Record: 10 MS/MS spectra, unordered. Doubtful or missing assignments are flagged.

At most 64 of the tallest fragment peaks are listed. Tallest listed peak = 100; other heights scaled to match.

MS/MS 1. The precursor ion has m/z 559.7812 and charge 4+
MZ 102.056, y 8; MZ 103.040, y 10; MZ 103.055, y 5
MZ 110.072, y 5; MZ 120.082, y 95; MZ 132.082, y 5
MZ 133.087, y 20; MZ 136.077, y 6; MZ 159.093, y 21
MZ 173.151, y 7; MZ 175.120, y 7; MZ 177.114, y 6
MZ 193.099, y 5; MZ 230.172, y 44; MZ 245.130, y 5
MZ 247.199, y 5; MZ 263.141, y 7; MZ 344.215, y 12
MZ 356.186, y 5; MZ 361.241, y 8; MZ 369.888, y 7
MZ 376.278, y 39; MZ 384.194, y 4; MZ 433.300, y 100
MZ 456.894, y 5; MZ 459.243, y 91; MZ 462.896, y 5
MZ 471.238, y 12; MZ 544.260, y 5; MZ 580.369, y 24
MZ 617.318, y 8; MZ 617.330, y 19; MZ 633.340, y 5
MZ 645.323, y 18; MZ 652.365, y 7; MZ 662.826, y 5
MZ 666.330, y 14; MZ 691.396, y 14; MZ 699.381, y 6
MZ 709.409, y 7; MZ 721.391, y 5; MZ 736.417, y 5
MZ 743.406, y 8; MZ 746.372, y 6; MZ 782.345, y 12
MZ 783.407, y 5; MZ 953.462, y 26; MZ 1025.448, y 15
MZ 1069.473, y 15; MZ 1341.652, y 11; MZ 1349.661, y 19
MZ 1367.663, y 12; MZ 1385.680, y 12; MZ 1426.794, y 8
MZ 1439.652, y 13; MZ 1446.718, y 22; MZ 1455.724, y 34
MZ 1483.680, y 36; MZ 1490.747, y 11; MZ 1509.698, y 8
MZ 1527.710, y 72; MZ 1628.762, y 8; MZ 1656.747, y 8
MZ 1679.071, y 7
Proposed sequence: [+229.1629]-NDWTPFLLTGDEFGK[+229.1629] and a calcium ion in place of two protons (+37.947 Da), position not fixed by the fragments (90%)
Measured neutral mass: 2235.096 Da
Labelled peaks: {"102.056": "immonium E", "120.082": "immonium F", "159.093": "immonium W", "230.172": "whole tag", "245.130": "internal PF", "344.215": "b1", "376.278": "y1", "433.300": "y2", "459.243": "b2", "580.369": "y3", "617.330": "a3", "645.323": "b3", "691.396": "y4-H2O", "709.409": "y4", "746.372": "b4", "1490.747": "y11", "1509.698": "b11-H2O", "1527.710": "b11", "1628.762": "a12", "1656.747": "b12"}

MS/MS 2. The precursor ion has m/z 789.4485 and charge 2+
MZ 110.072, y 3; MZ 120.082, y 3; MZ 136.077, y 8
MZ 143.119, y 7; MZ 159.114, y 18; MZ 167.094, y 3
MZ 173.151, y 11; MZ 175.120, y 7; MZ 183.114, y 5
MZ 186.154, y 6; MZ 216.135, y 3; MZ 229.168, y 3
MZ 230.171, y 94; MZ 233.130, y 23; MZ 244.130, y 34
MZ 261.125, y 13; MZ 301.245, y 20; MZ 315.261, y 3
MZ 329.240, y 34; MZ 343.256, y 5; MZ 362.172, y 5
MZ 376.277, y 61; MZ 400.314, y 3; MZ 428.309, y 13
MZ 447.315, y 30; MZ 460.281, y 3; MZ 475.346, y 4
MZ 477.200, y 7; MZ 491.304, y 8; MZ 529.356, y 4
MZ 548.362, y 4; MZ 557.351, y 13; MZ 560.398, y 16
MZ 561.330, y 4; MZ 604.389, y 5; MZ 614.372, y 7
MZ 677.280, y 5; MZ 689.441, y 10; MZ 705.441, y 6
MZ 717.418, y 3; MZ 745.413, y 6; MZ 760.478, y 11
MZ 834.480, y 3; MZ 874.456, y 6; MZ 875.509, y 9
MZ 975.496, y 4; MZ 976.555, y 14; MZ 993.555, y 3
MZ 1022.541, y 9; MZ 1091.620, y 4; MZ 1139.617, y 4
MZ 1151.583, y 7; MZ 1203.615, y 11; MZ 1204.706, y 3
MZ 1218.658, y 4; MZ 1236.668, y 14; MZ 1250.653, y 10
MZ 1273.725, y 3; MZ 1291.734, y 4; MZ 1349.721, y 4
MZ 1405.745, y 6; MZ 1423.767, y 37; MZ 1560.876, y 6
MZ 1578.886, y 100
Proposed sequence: [+229.1629]-LQNMGAQMVK[+229.1629] (45%)
Measured neutral mass: 1576.882 Da
Labelled peaks: {"230.171": "whole tag", "315.261": "a1", "343.256": "b1", "376.277": "y1", "475.346": "y2", "557.351": "a3", "717.418": "y4-NH3", "993.555": "y7"}

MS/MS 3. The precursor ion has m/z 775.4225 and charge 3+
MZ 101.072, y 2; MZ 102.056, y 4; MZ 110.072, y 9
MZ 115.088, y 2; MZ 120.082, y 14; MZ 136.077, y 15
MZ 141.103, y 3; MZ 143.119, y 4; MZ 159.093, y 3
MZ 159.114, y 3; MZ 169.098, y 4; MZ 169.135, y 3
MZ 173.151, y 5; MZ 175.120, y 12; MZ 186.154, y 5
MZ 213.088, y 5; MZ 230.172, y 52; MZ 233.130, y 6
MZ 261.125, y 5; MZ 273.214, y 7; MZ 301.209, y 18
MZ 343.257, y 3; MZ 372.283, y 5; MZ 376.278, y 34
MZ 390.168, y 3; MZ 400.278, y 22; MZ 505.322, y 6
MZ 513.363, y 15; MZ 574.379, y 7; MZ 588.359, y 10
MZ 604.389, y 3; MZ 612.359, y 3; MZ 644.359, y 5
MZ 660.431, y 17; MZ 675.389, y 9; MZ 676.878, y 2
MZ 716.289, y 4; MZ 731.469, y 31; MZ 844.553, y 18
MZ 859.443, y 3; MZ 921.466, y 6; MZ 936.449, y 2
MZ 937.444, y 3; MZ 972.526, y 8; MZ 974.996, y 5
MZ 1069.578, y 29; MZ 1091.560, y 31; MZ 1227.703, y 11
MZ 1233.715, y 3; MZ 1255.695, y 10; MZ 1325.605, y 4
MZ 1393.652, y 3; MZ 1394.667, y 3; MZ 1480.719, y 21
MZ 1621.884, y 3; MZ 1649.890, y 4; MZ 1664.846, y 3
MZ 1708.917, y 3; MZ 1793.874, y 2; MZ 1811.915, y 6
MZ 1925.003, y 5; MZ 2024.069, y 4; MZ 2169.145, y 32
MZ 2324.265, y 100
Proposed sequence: [+229.1629]-AVIFALPYEPPAESPDK[+229.1629] with a sodium ion in place of a proton (+21.982 Da) (unlocalised) (90%)
Measured neutral mass: 2323.246 Da
Labelled peaks: {"102.056": "immonium E", "120.082": "immonium F", "136.077": "immonium Y", "141.103": "internal PA-CO", "169.098": "internal PA", "213.088": "internal PD", "230.172": "whole tag", "233.130": "internal PY-CO", "261.125": "internal PY", "273.214": "a1", "301.209": "b1", "372.283": "a2", "376.278": "y1", "400.278": "b2", "513.363": "b3", "588.359": "y3", "660.431": "b4", "675.389": "y4", "731.469": "b5", "844.553": "b6", "972.526": "y7", "1069.578": "y8", "1227.703": "a9", "1255.695": "b9", "1480.719": "y11", "1621.884": "a13", "1649.890": "b13", "1664.846": "y13", "1811.915": "y14", "1925.003": "y15", "2024.069": "y16", "2324.265": "precursor"}

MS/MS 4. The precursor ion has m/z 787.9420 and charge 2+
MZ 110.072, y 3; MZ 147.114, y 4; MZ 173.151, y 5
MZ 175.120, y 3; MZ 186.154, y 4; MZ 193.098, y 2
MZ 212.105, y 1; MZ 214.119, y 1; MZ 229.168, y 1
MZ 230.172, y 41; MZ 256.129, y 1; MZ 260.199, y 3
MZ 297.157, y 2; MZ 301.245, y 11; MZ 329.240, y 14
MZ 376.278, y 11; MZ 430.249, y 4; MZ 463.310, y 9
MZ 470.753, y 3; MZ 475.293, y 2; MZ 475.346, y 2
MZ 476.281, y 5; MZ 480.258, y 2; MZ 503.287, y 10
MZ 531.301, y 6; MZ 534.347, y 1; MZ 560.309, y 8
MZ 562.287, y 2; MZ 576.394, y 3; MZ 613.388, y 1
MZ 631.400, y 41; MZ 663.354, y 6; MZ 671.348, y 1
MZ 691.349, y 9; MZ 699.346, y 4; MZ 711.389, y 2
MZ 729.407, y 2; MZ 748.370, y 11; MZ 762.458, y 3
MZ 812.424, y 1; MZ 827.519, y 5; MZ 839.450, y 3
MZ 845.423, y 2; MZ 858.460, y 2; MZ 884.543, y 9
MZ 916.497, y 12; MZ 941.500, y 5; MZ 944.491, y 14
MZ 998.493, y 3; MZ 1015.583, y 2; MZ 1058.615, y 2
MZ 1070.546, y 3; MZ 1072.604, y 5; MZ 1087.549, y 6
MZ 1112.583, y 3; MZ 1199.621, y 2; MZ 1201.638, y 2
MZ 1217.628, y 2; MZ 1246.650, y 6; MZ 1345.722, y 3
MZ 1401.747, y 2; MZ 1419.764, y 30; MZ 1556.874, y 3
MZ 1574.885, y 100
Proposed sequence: [+229.1629]-GGSMHIADLSK[+229.1629] selected as M+1 (75%)
Measured neutral mass: 1573.869 Da (M+1 peak)
Labelled peaks: {"110.072": "immonium H", "230.172": "whole tag", "376.278": "y1", "463.310": "y2", "562.287": "b4", "576.394": "y3", "671.348": "a5", "699.346": "b5", "762.458": "y5", "812.424": "b6", "998.493": "b8"}

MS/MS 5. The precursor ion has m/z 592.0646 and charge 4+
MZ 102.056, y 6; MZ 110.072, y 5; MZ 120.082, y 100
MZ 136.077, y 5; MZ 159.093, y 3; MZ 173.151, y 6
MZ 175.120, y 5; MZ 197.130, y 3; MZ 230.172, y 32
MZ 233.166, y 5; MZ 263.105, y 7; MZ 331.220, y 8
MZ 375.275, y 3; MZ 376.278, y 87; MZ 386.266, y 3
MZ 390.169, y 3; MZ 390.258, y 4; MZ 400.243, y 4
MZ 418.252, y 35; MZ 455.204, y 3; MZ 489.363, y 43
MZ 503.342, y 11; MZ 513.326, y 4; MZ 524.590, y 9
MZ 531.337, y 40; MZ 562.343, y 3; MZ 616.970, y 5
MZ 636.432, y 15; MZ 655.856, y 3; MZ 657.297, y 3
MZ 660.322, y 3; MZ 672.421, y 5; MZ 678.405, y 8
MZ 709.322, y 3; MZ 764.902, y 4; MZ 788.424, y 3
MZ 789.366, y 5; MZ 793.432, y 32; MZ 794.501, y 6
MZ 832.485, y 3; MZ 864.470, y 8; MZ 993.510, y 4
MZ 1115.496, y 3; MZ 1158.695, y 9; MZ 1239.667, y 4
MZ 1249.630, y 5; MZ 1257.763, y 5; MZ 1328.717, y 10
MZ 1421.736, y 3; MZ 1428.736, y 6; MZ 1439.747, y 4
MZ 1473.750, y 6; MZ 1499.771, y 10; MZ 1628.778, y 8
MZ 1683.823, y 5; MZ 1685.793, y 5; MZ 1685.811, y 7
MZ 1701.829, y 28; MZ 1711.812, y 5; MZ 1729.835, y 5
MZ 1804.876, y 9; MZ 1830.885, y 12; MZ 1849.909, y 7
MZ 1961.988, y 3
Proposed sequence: [+229.1629]-TSIFDAEAGIALDGTFIK[+229.1629] plus a calcium ion in place of two protons (+37.947 Da), site not determined (90%)
Measured neutral mass: 2364.229 Da
Labelled peaks: {"102.056": "immonium E", "120.082": "immonium F", "230.172": "whole tag", "263.105": "internal FD", "331.220": "b1", "376.278": "y1", "390.258": "a2", "400.243": "b2-H2O", "418.252": "b2", "489.363": "y2", "503.342": "a3", "513.326": "b3-H2O", "531.337": "b3", "636.432": "y3", "678.405": "b4", "793.432": "b5", "794.501": "y5", "864.470": "b6", "993.510": "b7", "1628.778": "b14", "1701.829": "a15", "1711.812": "b15-H2O", "1729.835": "b15"}

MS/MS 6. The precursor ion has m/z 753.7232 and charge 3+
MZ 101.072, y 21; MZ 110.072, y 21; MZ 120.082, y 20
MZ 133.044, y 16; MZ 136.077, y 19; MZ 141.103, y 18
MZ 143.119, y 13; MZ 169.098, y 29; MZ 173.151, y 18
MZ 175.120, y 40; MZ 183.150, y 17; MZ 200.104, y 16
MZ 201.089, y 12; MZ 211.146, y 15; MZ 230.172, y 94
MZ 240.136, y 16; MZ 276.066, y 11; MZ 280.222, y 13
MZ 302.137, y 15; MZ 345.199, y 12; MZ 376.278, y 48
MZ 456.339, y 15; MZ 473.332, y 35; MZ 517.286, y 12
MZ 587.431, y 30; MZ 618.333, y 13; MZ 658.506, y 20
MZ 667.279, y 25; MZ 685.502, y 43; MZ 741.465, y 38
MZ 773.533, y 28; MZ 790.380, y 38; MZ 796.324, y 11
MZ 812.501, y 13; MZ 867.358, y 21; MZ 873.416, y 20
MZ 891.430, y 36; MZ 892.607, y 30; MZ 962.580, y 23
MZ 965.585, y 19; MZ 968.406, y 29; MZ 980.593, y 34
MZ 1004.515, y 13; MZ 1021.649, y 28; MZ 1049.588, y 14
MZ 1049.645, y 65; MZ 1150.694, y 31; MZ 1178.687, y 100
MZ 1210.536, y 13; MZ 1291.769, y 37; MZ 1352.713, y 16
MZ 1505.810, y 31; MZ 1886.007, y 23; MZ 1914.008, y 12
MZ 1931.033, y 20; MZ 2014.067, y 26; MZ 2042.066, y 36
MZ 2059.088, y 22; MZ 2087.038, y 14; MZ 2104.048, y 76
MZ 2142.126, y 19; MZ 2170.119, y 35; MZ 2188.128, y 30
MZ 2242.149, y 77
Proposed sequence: [+229.1629]-K[+229.1629]VSFEELTAEGNQQQA with a sodium ion in place of a proton (+21.982 Da) (unlocalised) (90%)
Measured neutral mass: 2258.148 Da
Labelled peaks: {"101.072": "immonium Q", "120.082": "immonium F", "200.104": "y2-H2O", "201.089": "y2-NH3", "230.172": "whole tag", "587.431": "b1", "658.506": "a2", "773.533": "b3", "796.324": "y7", "867.358": "y8", "968.406": "y9", "1021.649": "a5", "1049.645": "b5", "1150.694": "a6", "1178.687": "b6", "1210.536": "y11", "1291.769": "b7", "1886.007": "a13", "1914.008": "b13", "2014.067": "a14", "2042.066": "b14", "2142.126": "a15", "2170.119": "b15"}

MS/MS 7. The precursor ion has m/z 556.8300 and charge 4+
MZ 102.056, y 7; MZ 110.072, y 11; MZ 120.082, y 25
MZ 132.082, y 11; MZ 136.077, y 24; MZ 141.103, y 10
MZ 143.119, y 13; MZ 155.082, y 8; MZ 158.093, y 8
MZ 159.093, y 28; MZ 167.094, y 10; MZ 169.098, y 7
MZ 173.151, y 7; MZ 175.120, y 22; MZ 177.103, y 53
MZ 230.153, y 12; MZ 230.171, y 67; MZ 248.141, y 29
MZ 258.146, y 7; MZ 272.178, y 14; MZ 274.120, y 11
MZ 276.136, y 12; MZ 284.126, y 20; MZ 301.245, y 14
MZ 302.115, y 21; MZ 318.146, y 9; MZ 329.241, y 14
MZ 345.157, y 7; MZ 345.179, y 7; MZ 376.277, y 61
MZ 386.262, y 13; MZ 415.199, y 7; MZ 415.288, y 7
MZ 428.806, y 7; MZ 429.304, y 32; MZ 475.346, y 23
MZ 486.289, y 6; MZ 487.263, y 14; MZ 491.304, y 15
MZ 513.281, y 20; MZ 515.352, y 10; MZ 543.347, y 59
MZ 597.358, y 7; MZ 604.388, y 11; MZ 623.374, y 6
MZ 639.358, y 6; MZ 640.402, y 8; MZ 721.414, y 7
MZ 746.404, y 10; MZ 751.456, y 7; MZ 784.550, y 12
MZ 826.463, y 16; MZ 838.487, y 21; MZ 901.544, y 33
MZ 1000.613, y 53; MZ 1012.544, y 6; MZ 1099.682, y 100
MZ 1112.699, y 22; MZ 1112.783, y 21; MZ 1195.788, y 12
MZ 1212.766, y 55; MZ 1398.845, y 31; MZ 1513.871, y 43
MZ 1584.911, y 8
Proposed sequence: AK[+229.1629]NPADWIVVGK[+229.1629]PQSR (99%)
Elemental formula: C95[13C]8H168N26[15N]2O26
Explained intensity: 55%
Measured neutral mass: 2223.291 Da
Labelled peaks: {"141.103": "internal PA-CO", "158.093": "y1-NH3", "159.093": "immonium W", "169.098": "internal PA", "175.120": "y1", "230.171": "whole tag", "272.178": "b3++", "274.120": "internal DW-CO", "284.126": "internal PAD", "302.115": "internal DW", "415.199": "internal DWI", "415.288": "internal GK[+229.1629]", "429.304": "b2", "487.263": "y4", "515.352": "a3", "543.347": "b3", "623.374": "b4-NH3", "640.402": "b4", "826.463": "b6", "901.544": "y6", "1000.613": "y7", "1012.544": "b7", "1099.682": "y8", "1212.766": "y9", "1398.845": "y10", "1513.871": "y11", "1584.911": "y12"}

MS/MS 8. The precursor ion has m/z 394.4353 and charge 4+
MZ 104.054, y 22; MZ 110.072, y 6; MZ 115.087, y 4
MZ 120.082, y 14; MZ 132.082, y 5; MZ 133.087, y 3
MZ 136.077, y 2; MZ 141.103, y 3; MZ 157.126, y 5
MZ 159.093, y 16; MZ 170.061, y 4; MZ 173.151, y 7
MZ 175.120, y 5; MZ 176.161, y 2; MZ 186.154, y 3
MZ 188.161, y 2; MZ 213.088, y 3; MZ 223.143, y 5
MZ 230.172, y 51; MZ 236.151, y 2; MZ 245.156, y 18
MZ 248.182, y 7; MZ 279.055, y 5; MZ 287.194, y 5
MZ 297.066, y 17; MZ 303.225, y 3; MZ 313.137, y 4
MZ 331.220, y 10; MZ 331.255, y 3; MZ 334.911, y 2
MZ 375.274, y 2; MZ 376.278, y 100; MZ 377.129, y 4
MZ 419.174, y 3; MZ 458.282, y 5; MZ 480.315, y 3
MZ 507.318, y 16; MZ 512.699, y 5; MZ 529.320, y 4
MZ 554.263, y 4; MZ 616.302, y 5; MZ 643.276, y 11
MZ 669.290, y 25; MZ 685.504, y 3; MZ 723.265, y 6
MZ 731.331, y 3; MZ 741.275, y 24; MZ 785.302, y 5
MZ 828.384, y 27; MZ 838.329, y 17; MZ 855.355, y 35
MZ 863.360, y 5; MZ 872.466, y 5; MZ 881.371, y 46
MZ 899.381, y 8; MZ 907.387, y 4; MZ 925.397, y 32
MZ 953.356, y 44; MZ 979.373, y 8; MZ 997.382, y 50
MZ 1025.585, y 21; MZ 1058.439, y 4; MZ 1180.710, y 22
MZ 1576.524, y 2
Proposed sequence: [+229.1629]-TWDDPDAMK[+229.1629] plus a calcium ion in place of two protons (+37.947 Da), site not determined (90%)
Measured neutral mass: 1573.712 Da
Labelled peaks: {"104.054": "immonium M", "159.093": "immonium W", "230.172": "whole tag", "303.225": "a1", "331.220": "b1", "376.278": "y1", "507.318": "y2", "731.331": "y4", "828.384": "y5", "925.397": "y6-H2O", "979.373": "b6-H2O", "997.382": "b6", "1058.439": "y7"}

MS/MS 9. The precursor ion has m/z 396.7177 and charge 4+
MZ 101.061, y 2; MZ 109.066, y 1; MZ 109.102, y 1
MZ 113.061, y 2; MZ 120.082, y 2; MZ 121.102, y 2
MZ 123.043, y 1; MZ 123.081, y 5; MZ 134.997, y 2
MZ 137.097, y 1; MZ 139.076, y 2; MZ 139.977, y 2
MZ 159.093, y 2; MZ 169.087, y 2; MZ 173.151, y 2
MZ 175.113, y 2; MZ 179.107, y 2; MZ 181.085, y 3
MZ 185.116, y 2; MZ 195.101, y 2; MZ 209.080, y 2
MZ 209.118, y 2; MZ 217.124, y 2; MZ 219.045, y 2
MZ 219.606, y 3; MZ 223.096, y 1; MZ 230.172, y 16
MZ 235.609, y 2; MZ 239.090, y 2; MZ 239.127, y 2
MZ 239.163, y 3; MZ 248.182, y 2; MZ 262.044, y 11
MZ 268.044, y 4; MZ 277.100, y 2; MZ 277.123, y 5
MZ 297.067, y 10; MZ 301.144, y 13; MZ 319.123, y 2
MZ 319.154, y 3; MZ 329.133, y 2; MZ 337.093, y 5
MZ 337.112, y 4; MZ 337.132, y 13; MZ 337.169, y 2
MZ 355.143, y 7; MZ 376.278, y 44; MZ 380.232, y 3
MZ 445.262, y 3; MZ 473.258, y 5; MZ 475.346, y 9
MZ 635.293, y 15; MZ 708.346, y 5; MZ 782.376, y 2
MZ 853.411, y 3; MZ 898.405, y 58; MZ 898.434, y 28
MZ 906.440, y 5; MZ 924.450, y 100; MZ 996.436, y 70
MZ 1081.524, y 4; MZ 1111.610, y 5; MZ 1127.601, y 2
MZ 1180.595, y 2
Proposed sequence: [+229.1629]-GGEIWADLVK[+229.1629] + a calcium ion in place of two protons (+37.947 Da) (site open) (25%)
Measured neutral mass: 1582.842 Da
Labelled peaks: {"159.093": "immonium W", "230.172": "whole tag", "376.278": "y1", "445.262": "a3", "473.258": "b3", "475.346": "y2", "996.436": "b7", "1111.610": "y7"}

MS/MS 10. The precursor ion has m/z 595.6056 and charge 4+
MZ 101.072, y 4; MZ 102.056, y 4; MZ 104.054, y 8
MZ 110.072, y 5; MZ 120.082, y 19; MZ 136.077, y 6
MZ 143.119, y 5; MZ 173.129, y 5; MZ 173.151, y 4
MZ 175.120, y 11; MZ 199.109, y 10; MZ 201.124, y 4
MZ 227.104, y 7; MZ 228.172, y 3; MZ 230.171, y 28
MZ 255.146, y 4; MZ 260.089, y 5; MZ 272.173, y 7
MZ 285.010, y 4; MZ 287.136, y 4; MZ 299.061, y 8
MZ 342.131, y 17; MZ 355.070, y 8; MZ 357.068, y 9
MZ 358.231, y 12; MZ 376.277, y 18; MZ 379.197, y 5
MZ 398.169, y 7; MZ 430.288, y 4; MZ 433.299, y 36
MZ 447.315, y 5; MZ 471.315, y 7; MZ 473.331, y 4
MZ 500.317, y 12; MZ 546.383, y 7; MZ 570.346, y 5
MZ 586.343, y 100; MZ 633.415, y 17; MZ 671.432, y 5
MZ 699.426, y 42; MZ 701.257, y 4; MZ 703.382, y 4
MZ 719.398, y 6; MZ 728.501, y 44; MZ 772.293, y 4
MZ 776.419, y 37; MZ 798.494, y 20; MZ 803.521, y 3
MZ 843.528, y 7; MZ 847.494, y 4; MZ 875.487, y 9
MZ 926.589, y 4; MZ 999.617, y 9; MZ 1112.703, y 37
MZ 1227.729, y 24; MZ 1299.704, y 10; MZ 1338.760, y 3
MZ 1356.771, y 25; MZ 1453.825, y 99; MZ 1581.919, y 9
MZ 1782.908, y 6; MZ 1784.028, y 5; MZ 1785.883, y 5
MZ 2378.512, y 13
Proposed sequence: QLDIVK[+229.1629]PEDLGVDVK[+229.1629]PR (99%)
Elemental formula: C101[13C]8H185N25[15N]2O31
Explained intensity: 40%
Measured neutral mass: 2378.393 Da
Labelled peaks: {"101.072": "a1", "102.056": "immonium E", "175.120": "y1", "230.171": "whole tag", "255.146": "y2-NH3", "272.173": "y2", "342.131": "internal PED", "500.317": "y7++", "671.432": "internal VDVK[+229.1629]", "728.501": "y4", "843.528": "y5", "926.589": "b6", "999.617": "y7", "1112.703": "y8", "1227.729": "y9", "1338.760": "y10-H2O", "1356.771": "y10", "1453.825": "y11"}

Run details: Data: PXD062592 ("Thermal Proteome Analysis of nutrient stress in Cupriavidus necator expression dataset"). In terms of species, the sample is from Cupriavidus necator H16. The digest was prepared with trypsin. Acquired on Q Exactive. Note that fragments of known charge are reported as if singly charged.